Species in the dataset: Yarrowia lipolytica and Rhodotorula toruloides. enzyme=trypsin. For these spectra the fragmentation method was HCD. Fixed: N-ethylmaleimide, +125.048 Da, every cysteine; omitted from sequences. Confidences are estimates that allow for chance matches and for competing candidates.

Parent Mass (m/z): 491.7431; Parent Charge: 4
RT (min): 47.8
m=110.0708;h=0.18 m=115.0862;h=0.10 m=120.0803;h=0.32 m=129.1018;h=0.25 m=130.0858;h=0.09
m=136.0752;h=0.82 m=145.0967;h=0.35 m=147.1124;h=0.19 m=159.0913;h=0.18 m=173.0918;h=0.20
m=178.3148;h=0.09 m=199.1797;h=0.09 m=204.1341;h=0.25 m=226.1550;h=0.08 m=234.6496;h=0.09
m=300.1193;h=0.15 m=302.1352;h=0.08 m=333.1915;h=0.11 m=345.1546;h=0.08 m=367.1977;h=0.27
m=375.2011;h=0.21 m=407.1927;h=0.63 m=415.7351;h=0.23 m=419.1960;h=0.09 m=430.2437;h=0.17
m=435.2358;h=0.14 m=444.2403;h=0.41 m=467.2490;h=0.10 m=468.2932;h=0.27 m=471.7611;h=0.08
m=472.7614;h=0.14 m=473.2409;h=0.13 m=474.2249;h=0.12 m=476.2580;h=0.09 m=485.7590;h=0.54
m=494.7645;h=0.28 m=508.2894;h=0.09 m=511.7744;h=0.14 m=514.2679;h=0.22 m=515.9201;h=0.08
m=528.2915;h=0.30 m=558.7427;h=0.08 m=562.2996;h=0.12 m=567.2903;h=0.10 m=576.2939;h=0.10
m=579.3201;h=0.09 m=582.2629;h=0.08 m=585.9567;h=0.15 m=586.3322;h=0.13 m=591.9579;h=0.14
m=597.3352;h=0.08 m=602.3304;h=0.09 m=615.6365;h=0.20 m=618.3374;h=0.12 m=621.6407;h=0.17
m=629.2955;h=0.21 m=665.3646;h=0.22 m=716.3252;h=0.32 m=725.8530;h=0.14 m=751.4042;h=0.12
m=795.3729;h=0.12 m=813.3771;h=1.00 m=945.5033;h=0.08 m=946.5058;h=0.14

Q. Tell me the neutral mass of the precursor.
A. Computed: 1962.943 Da. Method: (m/z − 1.00728) × 4.

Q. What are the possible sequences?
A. TAEVHVLHTYPSDFYGK
Reliability: near certain, 99%

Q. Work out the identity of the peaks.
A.
- Imm-H, 110.07
- Imm-F, 120.08
- y1-H2O, 129.10
- y1-NH3, 130.09
- Imm-Y, 136.08
- a2, 145.10
- y1, 147.11
- b2, 173.09
- y2, 204.13
- PSD internal, 300.12
- b3, 302.14
- y3, 367.20
- y7^2+, 407.19
- b8-H2O^2+, 435.24
- b8^2+, 444.24
- b9-H2O^2+, 485.76
- b9^2+, 494.76
- y4, 514.27
- b10-H2O^2+, 567.29
- b10^2+, 576.29
- y16^3+, 621.64
- y5, 629.30
- y6, 716.33
- b13^2+, 725.85
- y7-H2O, 795.37
- y7, 813.38

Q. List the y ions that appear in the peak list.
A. y1, y2, y3, y4, y5, y6, y7 and y16.

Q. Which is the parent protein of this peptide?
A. Riboflavin kinase (RHTO0S_35e00122g, A0A061BIG6, Rhodotorula toruloides), residues 132 to 148; it is shared, with other genes numbering 2.